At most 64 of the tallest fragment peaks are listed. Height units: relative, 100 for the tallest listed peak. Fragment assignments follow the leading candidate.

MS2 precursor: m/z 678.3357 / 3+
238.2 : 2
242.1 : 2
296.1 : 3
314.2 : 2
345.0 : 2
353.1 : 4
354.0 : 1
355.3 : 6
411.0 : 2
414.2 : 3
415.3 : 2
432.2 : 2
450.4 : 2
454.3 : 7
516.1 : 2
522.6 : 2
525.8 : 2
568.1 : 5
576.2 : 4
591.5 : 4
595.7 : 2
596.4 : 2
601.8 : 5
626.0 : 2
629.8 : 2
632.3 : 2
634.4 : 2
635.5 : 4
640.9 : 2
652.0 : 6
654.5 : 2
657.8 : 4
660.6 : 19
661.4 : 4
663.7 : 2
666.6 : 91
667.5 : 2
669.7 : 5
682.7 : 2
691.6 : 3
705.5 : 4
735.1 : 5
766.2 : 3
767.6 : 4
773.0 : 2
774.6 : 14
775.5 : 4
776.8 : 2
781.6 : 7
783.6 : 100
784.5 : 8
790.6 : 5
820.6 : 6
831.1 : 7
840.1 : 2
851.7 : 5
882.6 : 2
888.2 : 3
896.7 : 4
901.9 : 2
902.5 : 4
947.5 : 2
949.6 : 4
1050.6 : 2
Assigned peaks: [(355.3, "y3 +LGR[Label:13C(6)15N(4)]"), (454.3, "y4 +V"), (591.5, "y5 +H"), (705.5, "y6 +N"), (820.6, "y7 +D"), (949.6, "y8 +E"), (1050.6, "y9 +T"), (640.9, "y11 2+ +ET"), (691.6, "y12 2+ +T"), (735.1, "y13 2+ +S"), (783.6, "y14 2+ +P"), (851.7, "y15 2+ +K[Label:13C(6)15N(2)]"), (882.6, "b8"), (790.6, "b14 2+"), (840.1, "b15 2+ +V"), (896.7, "b16 2+ +L"), (774.6, "y14-H2O 2+"), (634.4, "b6-H2O")]
Potential peptides:
- ETTK[Label:13C(6)15N(2)]PSTETTEDNHVLGR[Label:13C(6)15N(4)], probability 99%
PTMs: a heavy SILAC label on K4 and a heavy SILAC label on R18; Formula: C70[13C]12H135N19[15N]6O34; Monoisotopic mass: 2031.9828 Da; Share of listed intensity explained: 42%; Bond coverage: 14 of 17; Organism: Staphylococcus aureus; Precursor neutral mass: 2031.985 Da

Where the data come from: Species: Staphylococcus aureus subsp. aureus str. Newman. Proteins were proteolysed with trypsin. Fragmentation = CID. Fragments were measured at unit resolution, so match them within 0.5 m/z.